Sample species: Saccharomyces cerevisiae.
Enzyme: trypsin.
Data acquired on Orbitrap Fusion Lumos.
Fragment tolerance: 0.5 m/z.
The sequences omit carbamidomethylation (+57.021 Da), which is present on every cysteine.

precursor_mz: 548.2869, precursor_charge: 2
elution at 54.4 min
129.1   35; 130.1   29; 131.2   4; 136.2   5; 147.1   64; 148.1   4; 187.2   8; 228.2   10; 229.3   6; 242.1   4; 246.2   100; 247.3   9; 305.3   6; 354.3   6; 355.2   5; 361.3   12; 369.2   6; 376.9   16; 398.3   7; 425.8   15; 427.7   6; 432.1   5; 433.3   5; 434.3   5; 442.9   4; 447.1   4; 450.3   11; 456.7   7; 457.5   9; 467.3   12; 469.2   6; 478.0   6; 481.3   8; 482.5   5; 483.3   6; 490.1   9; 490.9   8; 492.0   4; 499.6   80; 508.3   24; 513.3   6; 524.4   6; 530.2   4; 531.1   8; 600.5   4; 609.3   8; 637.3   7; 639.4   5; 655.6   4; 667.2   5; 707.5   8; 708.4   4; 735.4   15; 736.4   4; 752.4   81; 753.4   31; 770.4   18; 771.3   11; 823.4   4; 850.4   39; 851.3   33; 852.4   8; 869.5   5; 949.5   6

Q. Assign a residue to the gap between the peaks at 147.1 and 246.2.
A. The interval measures 99.1 and matches valine (V), residue mass 99.1.

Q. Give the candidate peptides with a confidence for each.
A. LQRS[Phospho]GIDVK
Estimated confidence: very high

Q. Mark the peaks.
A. 246.2 [y2] | 752.4 [b7-H3PO4] | 499.6 [precursor-H3PO4^2] | 147.1 [y1] | 850.4 [b7] | 129.1 [y1-H2O] | 753.4 [b7-H3PO4 isotope] | 376.9 [b7-H3PO4^2] | 735.4 [b6] | 425.8 [b7^2] | 467.3 [b4-H3PO4] | 361.3 [y3] | 228.2 [y2-H2O] | 398.3 [b3] | 637.3 [b6-H3PO4] | 949.5 [b8] | 524.4 [b5-H3PO4] | 427.7 [y7^2] | 513.3 [y5-H2O] | 442.9 [y8-H3PO4^2] | 242.1 [b2] | 736.4 [b6 isotope] | 600.5 [y6-H3PO4]